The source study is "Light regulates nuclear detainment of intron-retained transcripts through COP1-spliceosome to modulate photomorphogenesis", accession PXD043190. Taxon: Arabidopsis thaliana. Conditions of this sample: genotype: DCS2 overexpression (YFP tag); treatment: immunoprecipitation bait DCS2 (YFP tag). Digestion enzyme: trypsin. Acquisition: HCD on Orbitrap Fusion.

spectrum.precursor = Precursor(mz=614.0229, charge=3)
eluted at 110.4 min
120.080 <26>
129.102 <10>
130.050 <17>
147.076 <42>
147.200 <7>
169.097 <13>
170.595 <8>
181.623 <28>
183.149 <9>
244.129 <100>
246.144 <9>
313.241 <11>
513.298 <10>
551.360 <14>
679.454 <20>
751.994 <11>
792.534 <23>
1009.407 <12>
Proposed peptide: KLNLPILPTTTIGSFPQ [high, 90%]
Modified residues: none
Monoisotopic mass: 1839.0506 Da
Error: -2.0 ppm
Matched intensity: 62%
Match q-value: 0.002
Neutral mass: 1839.047 Da
Specificity: one end was not made by the enzyme
Order not fixed by the main ion series: K1-I6, P8-F15
Identified fragments: 120.080: immonium F | 130.050: y1-NH3 | 147.076: y1 | 244.129: y2 | 679.454: b6 | 792.534: b7